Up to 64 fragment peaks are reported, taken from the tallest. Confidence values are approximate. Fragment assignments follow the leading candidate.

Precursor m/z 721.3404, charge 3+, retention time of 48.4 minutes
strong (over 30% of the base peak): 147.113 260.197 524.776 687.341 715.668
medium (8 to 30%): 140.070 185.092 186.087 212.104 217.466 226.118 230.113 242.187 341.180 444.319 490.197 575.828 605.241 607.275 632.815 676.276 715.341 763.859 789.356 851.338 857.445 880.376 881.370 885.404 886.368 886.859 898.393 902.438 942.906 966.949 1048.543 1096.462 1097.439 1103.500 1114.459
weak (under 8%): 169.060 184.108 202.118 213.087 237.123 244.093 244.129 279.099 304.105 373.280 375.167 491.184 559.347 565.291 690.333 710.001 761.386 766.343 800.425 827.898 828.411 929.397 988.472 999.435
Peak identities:
y1 147.113
a2 202.118
b2-H2O 212.104
b2-NH3 213.087
b2 230.113
y2-H2O 242.187
int. DK 244.129
y2 260.197
int. YD 279.099
y3 373.280
b3-H2O 375.167
y4 444.319
b4-H2O 490.197
b4-NH3 491.184
y9 2+ 524.776
y5 559.347
y11 2+ 632.815
y12 2+ 690.333
precursor-H2O 3+ 715.341
precursor-NH3 3+ 715.668
y13 2+ 763.859
b6-NH3 766.343
y14 2+ 827.898
b14-NH3 2+ 851.338
b7-H2O 880.376
b7-NH3 881.370
b15-H2O 2+ 886.368
b15-NH3 2+ 886.859
b7 898.393
b16-H2O 2+ 942.906
y16 2+ 966.949
b8 999.435
y9 1048.543
b9-H2O 1096.462
b9-NH3 1097.439
b9 1114.459
Likeliest peptide: QTYDKFDTN(+0.98)MRSDDALLK
Probability: 99%
Elemental formula: C92H144N24O34S; Intensity explained: 66%; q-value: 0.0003; Observed mass: 2160.999 Da; Order not shown by the fragments: Q1-T2, Y3-D4, M10-D13

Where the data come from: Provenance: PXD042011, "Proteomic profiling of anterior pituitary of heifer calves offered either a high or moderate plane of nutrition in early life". The sample under study is from Bos taurus. Conditions of this sample: material: anterior pituitary; treatment: high plane of nutrition; time: 21 weeks of age. The sample was digested using trypsin. Acquired on Q Exactive HF with HCD.